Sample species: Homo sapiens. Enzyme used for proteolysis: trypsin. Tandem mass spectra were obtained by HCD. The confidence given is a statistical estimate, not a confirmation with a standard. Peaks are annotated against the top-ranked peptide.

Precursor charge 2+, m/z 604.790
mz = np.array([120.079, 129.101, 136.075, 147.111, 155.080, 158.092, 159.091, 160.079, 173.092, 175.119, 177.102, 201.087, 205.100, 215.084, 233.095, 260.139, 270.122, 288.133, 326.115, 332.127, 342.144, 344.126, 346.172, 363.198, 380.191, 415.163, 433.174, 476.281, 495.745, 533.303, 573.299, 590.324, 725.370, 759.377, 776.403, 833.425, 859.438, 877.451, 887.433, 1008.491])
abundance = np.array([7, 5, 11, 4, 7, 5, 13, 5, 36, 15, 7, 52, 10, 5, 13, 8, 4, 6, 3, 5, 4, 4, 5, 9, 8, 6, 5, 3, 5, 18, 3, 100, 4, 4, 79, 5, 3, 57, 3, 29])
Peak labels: 175.12 y(1)+ +R | 363.20 y(3)+ +ST | 476.28 y(4)+ +L | 533.30 y(5)+ +G | 590.32 y(6)+ +G | 776.40 y(7)+ +W | 877.45 y(8)+ +T | 1008.49 y(9)+ +M | 201.09 b(2)+ +AE | 332.13 b(3)+ +M | 433.17 b(4)+ +T | 158.09 y(1)-NH3+ | 346.17 y(3)-NH3+ | 573.30 y(6)-NH3+ | 759.38 y(7)-NH3+ | 380.19 y(7)-NH3++ | 859.44 y(8)-H2O+ | 495.75 y(9)-H2O++ | 415.16 b(4)-H2O+ | 173.09 a(2)+ | 205.10 int(MT-CO) | 215.08 int(MT-H2O) | 233.10 int(MT) | 260.14 int(TW-CO) | 270.12 int(TW-H2O) | 288.13 int(TW) | 159.09 imm(W)
Putative IDs:
1. AEMTWGGLSTR [99%]
Modified residues: none
Molecular formula: C51H81N15O17S
Calculated monoisotopic mass: 1207.5656 Da